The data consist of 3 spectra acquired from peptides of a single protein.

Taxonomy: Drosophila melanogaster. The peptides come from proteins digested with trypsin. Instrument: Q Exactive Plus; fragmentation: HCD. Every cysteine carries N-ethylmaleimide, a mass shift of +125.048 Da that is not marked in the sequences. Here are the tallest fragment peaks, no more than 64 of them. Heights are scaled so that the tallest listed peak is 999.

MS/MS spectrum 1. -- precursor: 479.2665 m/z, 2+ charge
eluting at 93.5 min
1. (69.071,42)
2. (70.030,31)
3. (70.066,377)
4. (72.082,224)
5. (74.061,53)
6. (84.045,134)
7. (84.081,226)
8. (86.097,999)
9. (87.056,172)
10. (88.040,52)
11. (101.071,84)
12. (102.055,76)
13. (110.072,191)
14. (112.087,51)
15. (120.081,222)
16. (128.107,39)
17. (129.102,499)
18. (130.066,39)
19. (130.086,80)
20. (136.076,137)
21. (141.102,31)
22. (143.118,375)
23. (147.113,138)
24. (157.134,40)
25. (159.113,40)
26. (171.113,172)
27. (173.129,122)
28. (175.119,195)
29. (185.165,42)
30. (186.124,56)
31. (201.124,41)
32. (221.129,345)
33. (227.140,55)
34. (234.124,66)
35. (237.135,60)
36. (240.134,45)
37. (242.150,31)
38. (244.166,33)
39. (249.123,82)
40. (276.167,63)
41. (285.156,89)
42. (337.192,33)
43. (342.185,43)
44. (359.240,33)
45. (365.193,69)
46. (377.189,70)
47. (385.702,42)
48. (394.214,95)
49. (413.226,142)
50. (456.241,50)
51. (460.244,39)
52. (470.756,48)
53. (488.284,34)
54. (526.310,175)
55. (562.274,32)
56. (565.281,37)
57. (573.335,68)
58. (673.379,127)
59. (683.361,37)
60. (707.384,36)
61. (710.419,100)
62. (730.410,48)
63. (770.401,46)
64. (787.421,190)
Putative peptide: GLNFLHTR
Certainty: very high
Peak assignments: 175.119 y_1, 276.167 y_2, 413.226 y_3, 526.310 y_4, 673.379 y_5, 337.192 y_5(2+), 787.421 y_6, 394.214 y_6(2+), 171.113 b_2, 285.156 b_3, 770.401 y_6-NH3, 385.702 y_6-NH3(2+), 143.118 a_2, 470.756 precursor-NH3(2+), 488.284 LNFL internal, 74.061 imm. T, 86.097 imm. L/I, 87.056 imm. N, 110.072 imm. H, 112.087 imm. R-NH3, 120.081 imm. F

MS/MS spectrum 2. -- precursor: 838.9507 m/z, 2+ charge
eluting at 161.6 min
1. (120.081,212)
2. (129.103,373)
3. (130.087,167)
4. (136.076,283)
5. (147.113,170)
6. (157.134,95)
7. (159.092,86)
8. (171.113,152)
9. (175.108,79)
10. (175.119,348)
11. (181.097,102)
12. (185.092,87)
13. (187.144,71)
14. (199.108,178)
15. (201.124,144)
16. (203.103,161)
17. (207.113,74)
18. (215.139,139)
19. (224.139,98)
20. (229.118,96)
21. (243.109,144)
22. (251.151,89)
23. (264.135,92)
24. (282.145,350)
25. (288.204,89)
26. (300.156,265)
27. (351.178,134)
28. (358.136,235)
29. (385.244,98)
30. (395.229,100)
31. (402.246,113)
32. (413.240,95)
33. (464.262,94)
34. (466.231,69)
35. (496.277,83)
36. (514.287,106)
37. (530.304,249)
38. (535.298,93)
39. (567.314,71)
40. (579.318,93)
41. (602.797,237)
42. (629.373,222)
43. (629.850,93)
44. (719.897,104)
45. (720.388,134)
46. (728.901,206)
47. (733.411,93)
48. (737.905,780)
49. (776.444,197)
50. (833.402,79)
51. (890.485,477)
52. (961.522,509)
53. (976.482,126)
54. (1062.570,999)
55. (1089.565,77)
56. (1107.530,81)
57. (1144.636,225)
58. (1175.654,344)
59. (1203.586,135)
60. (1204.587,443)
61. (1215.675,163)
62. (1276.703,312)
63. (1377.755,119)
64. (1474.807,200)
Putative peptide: TTPTTLTANFVQNIR
Certainty: very high
Peak assignments: 175.119 y_1, 288.204 y_2, 402.246 y_3, 530.304 y_4, 629.373 y_5, 776.444 y_6, 890.485 y_7, 961.522 y_8, 1062.570 y_9, 1175.654 y_10, 1276.703 y_11, 1377.755 y_12, 1474.807 y_13, 737.905 y_13(2+), 203.103 b_2, 300.156 b_3, 629.850 y_11-H2O(2+), 728.901 y_13-H2O(2+), 185.092 b_2-H2O, 282.145 b_3-H2O, 175.108 a_2, 171.113 TP-CO internal, 181.097 TP-H2O internal, 187.144 TL-CO internal, 199.108 TP internal, 215.139 TL internal, 243.109 QN internal, 413.240 PTTL internal, 514.287 PTTLT internal, 120.081 imm. F

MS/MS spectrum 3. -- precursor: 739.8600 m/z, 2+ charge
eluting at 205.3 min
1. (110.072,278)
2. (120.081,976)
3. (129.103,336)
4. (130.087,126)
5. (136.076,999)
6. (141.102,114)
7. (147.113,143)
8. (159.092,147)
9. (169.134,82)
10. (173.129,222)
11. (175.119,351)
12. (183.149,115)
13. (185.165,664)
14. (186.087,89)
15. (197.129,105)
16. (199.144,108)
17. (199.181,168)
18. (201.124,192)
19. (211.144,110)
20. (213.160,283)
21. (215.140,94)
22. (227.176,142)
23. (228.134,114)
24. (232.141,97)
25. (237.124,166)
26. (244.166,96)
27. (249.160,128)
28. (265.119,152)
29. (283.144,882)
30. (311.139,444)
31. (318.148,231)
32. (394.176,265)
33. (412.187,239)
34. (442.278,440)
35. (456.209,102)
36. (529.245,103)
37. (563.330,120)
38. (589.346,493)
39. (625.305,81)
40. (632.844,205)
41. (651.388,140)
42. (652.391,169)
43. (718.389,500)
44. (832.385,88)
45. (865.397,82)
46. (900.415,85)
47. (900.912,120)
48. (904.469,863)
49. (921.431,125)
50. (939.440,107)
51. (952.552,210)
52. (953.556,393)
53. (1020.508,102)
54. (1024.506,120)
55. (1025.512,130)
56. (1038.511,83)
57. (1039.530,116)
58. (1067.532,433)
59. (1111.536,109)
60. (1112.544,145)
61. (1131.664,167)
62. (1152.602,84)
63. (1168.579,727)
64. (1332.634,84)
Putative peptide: FYTYWEFPIGR
Certainty: very high
Peak assignments: 175.119 y_1, 232.141 y_2, 442.278 y_4, 589.346 y_5, 718.389 y_6, 904.469 y_7, 1067.532 y_8, 1168.579 y_9, 311.139 b_2, 412.187 b_3, 394.176 b_3-H2O, 283.144 a_2, 183.149 PI-CO internal, 211.144 PI internal, 237.124 YT-CO internal, 265.119 YT internal, 120.081 imm. F, 136.076 imm. Y, 159.092 imm. W

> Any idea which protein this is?
Serine/threonine-protein kinase Wnk (Wnk, M9PGC5).